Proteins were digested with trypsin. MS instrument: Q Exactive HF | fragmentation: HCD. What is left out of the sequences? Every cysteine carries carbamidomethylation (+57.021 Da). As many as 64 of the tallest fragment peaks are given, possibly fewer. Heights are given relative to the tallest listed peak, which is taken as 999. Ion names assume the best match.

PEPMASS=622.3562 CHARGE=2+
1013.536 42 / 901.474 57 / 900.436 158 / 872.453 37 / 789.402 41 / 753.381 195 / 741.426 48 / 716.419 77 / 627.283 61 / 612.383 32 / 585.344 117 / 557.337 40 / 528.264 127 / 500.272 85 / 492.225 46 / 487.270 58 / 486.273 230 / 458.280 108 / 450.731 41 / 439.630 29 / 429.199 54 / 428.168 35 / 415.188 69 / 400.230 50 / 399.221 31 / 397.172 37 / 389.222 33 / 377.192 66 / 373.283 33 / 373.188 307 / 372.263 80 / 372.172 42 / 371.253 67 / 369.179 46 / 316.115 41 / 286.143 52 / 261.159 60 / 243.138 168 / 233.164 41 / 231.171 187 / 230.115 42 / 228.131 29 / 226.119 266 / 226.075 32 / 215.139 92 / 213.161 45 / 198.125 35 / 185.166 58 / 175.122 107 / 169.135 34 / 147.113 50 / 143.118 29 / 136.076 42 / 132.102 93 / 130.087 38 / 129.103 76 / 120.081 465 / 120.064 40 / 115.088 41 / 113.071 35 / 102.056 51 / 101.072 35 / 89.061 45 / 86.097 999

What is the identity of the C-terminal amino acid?
L/I, leucine or isoleucine.

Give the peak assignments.
86.097 [Imm-L/I], 101.072 [Imm-Q], 102.056 [Imm-E], 120.081 [Imm-F], 132.102 [y1], 198.125 [int. PQ-CO], 213.161 [y2-H2O], 215.139 [a2], 226.119 [int. PQ], 231.171 [y2], 233.164 [int. FL-CO], 243.138 [b2], 261.159 [int. FL], 316.115 [int. EEG], 372.172 [b3], 373.188 [int. PQF], 389.222 [int. QFL], 429.199 [b4], 486.273 [int. PQFL], 500.272 [a5], 528.264 [b5], 585.344 [int. PQFLV], 753.381 [b7], 872.453 [a8], 900.436 [b8], 1013.536 [b9]

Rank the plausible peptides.
IEEGVPQFLVL, 99%

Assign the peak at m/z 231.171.
It is y2 at m/z 231.171: the last 2 residues (VL), charge 1+.

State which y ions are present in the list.
y1 and y2.